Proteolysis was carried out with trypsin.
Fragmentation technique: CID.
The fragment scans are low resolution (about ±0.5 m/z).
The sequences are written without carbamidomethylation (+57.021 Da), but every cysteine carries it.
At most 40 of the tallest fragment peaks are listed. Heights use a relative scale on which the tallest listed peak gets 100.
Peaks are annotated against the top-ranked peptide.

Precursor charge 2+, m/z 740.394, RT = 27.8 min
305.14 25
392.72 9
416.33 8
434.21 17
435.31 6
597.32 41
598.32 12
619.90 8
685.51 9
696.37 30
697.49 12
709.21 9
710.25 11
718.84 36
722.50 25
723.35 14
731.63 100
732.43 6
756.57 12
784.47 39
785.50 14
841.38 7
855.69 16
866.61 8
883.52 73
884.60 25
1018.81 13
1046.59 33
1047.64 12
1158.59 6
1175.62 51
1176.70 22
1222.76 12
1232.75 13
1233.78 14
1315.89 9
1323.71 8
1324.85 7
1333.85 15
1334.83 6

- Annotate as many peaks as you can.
  731.63 p-H2O^2+ | 883.52 b9 | 1175.62 b11 | 597.32 y5 | 784.47 b8 | 1046.59 b10 | 696.37 y6 | 884.60 b9 isotope | 305.14 y3 | 1176.70 b11 isotope | 434.21 y4 | 785.50 b8 isotope | 1232.75 b12 | 697.49 y6 isotope | 1047.64 b10 isotope | 1222.76 y12 | 598.32 y5 isotope | 685.51 b7 | 392.72 b8^2+ | 866.61 y8 | 416.33 y4-H2O | 1323.71 y13 | 1324.85 y13 isotope | 435.31 y4 isotope | 1158.59 b11-NH3

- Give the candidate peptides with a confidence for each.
  RTPASTAVVYEGTK (confidence 0.99)

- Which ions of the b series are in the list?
  b7, b8, b9, b10, b11 and b12.

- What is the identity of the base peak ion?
  m/z 731.63 is assigned as p-H2O^2+, that is, the whole peptide after loss of water.